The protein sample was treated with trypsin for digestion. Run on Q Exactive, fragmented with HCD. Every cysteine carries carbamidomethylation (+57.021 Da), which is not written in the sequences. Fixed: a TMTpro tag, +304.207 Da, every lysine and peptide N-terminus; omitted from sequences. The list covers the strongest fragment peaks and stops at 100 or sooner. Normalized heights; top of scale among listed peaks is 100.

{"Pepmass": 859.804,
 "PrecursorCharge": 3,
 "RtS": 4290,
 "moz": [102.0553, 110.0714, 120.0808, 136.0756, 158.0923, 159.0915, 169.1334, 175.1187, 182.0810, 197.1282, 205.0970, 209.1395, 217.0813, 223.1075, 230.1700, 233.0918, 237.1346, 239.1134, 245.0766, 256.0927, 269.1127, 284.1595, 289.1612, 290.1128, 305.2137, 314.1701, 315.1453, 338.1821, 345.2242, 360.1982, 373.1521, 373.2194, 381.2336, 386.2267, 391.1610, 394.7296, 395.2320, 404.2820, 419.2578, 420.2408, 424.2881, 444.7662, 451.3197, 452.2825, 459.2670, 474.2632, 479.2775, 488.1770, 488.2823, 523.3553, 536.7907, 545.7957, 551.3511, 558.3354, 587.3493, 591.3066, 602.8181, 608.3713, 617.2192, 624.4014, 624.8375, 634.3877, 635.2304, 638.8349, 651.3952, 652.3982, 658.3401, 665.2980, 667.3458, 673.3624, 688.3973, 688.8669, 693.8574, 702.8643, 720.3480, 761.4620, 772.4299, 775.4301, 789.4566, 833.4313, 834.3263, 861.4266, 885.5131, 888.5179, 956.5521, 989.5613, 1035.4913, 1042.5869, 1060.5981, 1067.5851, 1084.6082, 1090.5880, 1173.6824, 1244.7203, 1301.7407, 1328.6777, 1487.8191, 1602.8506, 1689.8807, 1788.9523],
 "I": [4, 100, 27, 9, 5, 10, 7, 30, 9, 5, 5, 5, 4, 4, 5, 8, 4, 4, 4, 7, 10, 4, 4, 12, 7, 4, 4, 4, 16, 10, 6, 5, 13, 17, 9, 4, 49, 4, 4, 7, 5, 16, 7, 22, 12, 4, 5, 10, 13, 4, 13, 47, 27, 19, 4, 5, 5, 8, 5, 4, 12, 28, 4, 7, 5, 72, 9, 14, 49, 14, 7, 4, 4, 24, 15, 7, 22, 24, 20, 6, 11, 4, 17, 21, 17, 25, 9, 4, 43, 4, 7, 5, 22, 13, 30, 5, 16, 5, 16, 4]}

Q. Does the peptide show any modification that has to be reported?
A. None.

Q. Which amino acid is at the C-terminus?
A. Arginine, written R.

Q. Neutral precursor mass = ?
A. In daltons, 2576.390, from (m/z − 1.00728) × 3.

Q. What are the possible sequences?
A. FVTHVSDWGALATISTLEAVR
Confidence in the match: 99%

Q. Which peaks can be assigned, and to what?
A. 110.0714 Imm-H | 652.3982 b_3 | 667.3458 b_9++ | 395.2320 b_4++ | 545.7957 b_7++ | 1060.5981 y_10 | 175.1187 y_1 | 1301.7407 y_13 | 634.3877 b_3-H2O | 120.0808 Imm-F | 551.3511 b_2 | 989.5613 y_9 | 702.8643 b_10++ | 775.4301 y_7 | 452.2825 b_1 | 1173.6824 y_11 | 888.5179 b_5 | 789.4566 b_4 | 386.2267 b_4-H2O++ | 1487.8191 y_14 | 444.7662 b_5++ | 345.2242 y_3 | 1689.8807 b_13 | 488.2823 b_6++ | 536.7907 b_7-H2O++ | 1244.7203 y_12 | 159.0915 Imm-W | 658.3401 b_9-H2O++ | 638.8349 b_8++ | 305.2137 cleaved tag | 761.4620 a_4 | 688.3973 y_6 | 479.2775 b_6-H2O++ | 424.2881 a_1 | 158.0923 y_1-NH3 | 1090.5880 b_7 | 1602.8506 y_15 | 209.1395 internal HV-CO | 237.1346 internal HV | 624.4014 a_3 | 1042.5869 y_10-H2O | 338.1821 internal VTH | 1788.9523 y_17 | 102.0553 Imm-E | 587.3493 y_5 | 314.1701 internal LEA | 315.1453 internal WGA | 239.1134 internal TH | 693.8574 b_10-H2O++ | 523.3553 a_2 | 474.2632 y_4

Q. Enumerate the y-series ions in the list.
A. y1, y3, y4, y5, y6, y7, y9, y10, y11, y12, y13, y14, y15 and y17.

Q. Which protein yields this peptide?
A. Protein CREG1 (CREG1, O75629), residues 61 to 81.